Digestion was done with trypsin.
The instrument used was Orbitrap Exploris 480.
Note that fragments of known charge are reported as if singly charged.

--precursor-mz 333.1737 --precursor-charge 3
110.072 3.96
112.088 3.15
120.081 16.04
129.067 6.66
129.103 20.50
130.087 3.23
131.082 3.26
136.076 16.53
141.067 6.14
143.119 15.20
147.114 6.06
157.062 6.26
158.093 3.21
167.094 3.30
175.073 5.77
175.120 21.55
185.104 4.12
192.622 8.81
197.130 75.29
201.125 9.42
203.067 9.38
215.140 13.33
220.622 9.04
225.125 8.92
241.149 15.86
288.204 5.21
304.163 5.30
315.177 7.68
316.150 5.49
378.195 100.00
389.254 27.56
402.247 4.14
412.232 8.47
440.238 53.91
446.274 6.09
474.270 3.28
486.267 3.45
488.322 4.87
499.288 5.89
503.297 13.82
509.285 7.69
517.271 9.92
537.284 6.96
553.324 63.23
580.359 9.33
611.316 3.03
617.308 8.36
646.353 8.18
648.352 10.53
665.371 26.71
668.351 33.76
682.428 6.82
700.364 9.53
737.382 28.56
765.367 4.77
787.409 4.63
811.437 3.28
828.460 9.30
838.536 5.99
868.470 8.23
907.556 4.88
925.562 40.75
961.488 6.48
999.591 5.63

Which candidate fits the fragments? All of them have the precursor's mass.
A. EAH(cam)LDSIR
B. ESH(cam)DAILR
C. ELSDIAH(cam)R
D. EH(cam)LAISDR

The answer is C.

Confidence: strong
Ion assignments: 378.195 -> y6++, 553.324 -> y4, 440.238 -> y3, 668.351 -> y5, 175.120 -> y1, 215.140 -> a2, 201.125 -> internal LS, 203.067 -> internal SD, 220.622 -> y3++, 225.125 -> b2-H2O, 868.470 -> y7, 175.073 -> internal SD-CO, 316.150 -> internal LSD, 185.104 -> y2++, 110.072 -> imm(H), 158.093 -> y1-NH3, 112.088 -> imm(R-NH3)